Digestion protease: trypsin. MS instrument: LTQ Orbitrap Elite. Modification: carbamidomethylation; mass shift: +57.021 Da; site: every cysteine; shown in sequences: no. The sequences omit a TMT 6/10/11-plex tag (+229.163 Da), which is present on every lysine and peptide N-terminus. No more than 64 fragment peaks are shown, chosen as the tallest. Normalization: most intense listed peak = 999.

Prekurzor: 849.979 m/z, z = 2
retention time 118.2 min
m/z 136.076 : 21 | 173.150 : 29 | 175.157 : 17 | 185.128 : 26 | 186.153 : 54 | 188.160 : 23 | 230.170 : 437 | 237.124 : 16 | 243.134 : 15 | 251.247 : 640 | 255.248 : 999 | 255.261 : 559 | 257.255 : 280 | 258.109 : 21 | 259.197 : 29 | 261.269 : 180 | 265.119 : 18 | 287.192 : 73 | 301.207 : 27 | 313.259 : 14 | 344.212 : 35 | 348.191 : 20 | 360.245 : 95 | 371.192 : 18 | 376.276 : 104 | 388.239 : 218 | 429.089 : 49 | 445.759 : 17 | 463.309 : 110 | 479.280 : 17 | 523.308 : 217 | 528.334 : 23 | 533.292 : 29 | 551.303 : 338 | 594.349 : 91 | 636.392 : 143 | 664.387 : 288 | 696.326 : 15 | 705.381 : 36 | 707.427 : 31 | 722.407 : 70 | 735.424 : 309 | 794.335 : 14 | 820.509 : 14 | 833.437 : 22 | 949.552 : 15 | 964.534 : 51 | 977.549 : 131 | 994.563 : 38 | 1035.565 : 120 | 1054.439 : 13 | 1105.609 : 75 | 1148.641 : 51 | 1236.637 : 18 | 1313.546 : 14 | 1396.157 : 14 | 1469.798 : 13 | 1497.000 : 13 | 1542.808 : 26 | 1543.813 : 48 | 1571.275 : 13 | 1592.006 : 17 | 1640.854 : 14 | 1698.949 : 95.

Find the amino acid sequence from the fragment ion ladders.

In neutral form, the 2+ precursor at m/z 849.979 has a mass of 1697.943 Da.

From a start of water plus a proton (19.018), the y ions read from the C-terminal end:
y1 376.276: +357.258 = K(+229.16)
y2 463.309: +87.033 = S
y3 594.349: +131.040 = M
y4 722.407: +128.058 = Q
y6 964.534: +242.127 = a gap that may be E + L/I (this step gives no order)
y7 1035.565: +71.031 = A
MH+ - last y ion: 663.39 = a stretch that the mass alone does not identify

Starting from a proton (1.007), the b series reads from the N-terminus:
b1 287.192: +286.185 = G with the terminal +229.16
b2 388.239: +101.047 = T
b3 551.303: +163.064 = Y
b4 664.387: +113.084 = L/I
b5 735.424: +71.037 = A
b7 977.549: +242.125 = a gap that may be E + L/I (this step gives no order)
b8 1105.609: +128.060 = Q
MH+ minus water minus the last b ion: 575.33 = a stretch that the mass alone does not identify

Result: GTYLA[242.125 Da]QMSK, incomplete where a mass is shown. Leu and Ile weigh the same, so both are written L.

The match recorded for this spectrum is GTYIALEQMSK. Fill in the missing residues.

242.125: LE, 242.127 by calculation
Total: 1697.943 Da calculated, 1697.943 Da from the precursor.

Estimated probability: 0.99
Peak identities:
- 136.076: Imm-Y
- 230.170: intact tag
- 259.197: a1
- 287.192: b1
- 348.191: int YIA
- 360.245: a2
- 371.192: int LEQ
- 376.276: y1
- 388.239: b2
- 463.309: y2
- 523.308: a3
- 533.292: b3-H2O
- 551.303: b3
- 594.349: y3
- 636.392: a4
- 664.387: b4
- 705.381: y4-NH3
- 707.427: a5
- 722.407: y4
- 735.424: b5
- 833.437: y5-H2O
- 949.552: a7
- 964.534: y6
- 977.549: b7
- 1035.565: y7
- 1105.609: b8
- 1698.949: prec